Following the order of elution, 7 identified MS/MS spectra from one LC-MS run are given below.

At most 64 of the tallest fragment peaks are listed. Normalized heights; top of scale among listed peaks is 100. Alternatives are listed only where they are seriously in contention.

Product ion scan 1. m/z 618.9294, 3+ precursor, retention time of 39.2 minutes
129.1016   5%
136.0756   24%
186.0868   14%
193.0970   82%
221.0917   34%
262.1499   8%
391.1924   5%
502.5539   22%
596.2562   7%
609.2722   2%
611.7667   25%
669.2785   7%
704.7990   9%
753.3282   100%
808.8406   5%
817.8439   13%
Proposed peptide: GYEPADSRQTDEDESR (very likely)
Calculated monoisotopic mass: 1853.7664 Da | Error: -0.0 ppm | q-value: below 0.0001
Peak identities:
136.0756 → imm. Y
193.0970 → a_2
221.0917 → b_2
262.1499 → y_2
391.1924 → y_3
502.5539 → y_13^3
611.7667 → y_10^2
669.2785 → y_11^2
704.7990 → y_12^2
753.3282 → y_13^2
808.8406 → y_14-H2O^2
817.8439 → y_14^2

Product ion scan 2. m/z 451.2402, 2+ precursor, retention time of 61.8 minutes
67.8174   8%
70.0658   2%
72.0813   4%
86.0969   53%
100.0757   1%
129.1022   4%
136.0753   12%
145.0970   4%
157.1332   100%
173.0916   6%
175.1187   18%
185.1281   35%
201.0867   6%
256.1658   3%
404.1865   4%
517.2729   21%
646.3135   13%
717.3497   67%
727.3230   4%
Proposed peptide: AIAELNDR (near certain)
Calculated monoisotopic mass: 900.4665 Da | Error: -0.7 ppm | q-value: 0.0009
Peak identities:
86.0969 → imm. L/I
157.1332 → a_2
173.0916 → AE-CO internal
175.1187 → y_1
185.1281 → b_2
201.0867 → AE internal
256.1658 → b_3
404.1865 → y_3
517.2729 → y_4
646.3135 → y_5
717.3497 → y_6

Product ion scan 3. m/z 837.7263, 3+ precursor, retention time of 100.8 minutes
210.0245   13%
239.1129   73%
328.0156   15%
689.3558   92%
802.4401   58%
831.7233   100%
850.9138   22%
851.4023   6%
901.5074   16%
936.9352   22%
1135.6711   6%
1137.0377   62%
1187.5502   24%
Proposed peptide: HTSEALGDYC[+57.0215]AGPNHVLPTSGTAR (very likely)
Calculated monoisotopic mass: 2510.1608 Da | Error: -1.5 ppm | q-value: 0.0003
Peak identities:
239.1129 → b_2
689.3558 → y_7
802.4401 → y_8
831.7233 → precursor-H2O^3
850.9138 → y_16^2
901.5074 → y_9
936.9352 → y_18^2
1137.0377 → y_22^2
1187.5502 → y_23^2

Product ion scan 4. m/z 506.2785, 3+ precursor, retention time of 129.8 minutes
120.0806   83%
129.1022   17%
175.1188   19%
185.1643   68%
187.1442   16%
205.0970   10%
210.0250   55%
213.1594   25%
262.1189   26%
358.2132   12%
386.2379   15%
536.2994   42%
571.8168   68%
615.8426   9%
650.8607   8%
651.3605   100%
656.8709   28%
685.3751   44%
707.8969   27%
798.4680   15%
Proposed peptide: FGGLAGAIDEGRVVR (near certain)
Calculated monoisotopic mass: 1515.8158 Da | Error: -1.4 ppm | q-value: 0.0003
Peak identities:
120.0806 → imm. F
175.1188 → y_1
205.0970 → b_2
262.1189 → b_3
358.2132 → y_6^2
536.2994 → y_10^2
571.8168 → y_11^2
656.8709 → y_13^2
685.3751 → y_14^2

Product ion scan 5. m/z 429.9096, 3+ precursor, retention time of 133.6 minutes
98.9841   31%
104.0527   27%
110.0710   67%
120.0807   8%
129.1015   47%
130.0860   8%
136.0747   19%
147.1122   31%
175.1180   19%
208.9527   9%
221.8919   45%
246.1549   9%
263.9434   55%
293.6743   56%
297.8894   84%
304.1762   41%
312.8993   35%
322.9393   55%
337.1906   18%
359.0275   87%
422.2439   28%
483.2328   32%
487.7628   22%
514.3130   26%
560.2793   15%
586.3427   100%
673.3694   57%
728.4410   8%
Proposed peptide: RFPLTLHFEK (very likely)
Calculated monoisotopic mass: 1286.7135 Da | Error: -5.1 ppm | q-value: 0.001
Peak identities:
110.0710 → imm. H
120.0807 → imm. F
129.1015 → y_1-H2O
130.0860 → y_1-NH3
147.1122 → y_1
304.1762 → b_2
337.1906 → y_5^2
514.3130 → b_4
560.2793 → y_4
673.3694 → y_5
728.4410 → b_6

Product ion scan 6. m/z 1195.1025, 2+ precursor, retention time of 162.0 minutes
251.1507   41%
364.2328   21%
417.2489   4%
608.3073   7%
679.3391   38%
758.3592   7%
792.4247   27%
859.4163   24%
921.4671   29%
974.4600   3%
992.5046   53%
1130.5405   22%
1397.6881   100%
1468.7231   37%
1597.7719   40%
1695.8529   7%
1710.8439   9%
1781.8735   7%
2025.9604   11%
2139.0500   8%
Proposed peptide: IHIEDAIEAPAVGVDTPEDLER (near certain)
Calculated monoisotopic mass: 2388.1809 Da | Error: +4.0 ppm | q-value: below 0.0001
Peak identities:
251.1507 → b_2
364.2328 → b_3
417.2489 → y_3
608.3073 → b_5
679.3391 → b_6
758.3592 → y_6
792.4247 → b_7
859.4163 → y_7
921.4671 → b_8
992.5046 → b_9
1130.5405 → y_10
1397.6881 → y_13
1468.7231 → y_14
1597.7719 → y_15
1710.8439 → y_16
1781.8735 → y_17
2025.9604 → y_19
2139.0500 → y_20

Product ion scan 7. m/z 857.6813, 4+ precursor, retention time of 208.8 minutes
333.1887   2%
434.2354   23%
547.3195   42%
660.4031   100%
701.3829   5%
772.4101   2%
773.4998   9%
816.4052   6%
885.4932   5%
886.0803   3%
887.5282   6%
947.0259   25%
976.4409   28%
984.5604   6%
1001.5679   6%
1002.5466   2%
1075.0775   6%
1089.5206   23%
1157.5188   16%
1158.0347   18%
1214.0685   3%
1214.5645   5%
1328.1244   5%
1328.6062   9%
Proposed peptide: MLNKDGILVSASC[+57.0215]SMHLPEDDLNNILLTSAR (very likely)
Calculated monoisotopic mass: 3426.6945 Da | Error: +0.5 ppm | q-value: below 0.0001
Peak identities:
333.1887 → y_3
434.2354 → y_4
547.3195 → y_5
660.4031 → y_6
772.4101 → b_7
773.4998 → y_7
885.4932 → b_8
887.5282 → y_8
984.5604 → b_9
1001.5679 → y_9
1157.5188 → b_21^2
1214.0685 → b_22^2
1214.5645 → b_22^2 13C
1328.1244 → b_24^2

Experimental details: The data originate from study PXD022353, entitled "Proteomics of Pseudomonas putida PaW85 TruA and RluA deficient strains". Taxonomy: Pseudomonas putida KT2440. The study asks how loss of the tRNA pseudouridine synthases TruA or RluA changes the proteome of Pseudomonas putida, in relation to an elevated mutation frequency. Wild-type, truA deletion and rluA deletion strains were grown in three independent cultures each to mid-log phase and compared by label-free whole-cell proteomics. Sample conditions: strain: PaW85 (KT2440 isogenic); material: whole cells; genotype: truA deletion; medium: M9 glucose + casamino acids; time: mid-log phase. Peptides were generated by digestion with trypsin. Mass spectrometer: LTQ Orbitrap XL.